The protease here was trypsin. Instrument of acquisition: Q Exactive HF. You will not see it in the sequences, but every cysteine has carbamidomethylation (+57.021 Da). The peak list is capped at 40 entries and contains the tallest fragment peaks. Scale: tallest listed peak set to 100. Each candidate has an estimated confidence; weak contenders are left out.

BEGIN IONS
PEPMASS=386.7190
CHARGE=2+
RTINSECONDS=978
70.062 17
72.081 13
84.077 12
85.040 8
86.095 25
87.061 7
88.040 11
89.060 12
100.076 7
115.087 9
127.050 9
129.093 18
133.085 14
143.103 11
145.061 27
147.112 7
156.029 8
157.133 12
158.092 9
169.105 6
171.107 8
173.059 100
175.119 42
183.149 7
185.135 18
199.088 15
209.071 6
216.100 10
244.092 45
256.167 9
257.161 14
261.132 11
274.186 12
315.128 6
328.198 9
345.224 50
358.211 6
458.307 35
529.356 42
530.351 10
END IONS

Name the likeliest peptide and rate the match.
DGAALAVR (0.99)

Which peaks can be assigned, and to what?
y1 +R = 175.119 | y2 +V = 274.186 | y3 +A = 345.224 | y4 +L = 458.307 | b2 +DG = 173.059 | b3 +A = 244.092 | b4 +A = 315.128 | y1-NH3 = 158.092 | y2-NH3 = 257.161 | y3-NH3 = 328.198 | a1 = 88.040 | a2 = 145.061 | a3 = 216.100 | imm V = 72.081 | imm L/I = 86.095

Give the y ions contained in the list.
y1, y2, y3 and y4.

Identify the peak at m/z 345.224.
m/z 345.224 is y3: the last 3 residues (AVR), charge 1+.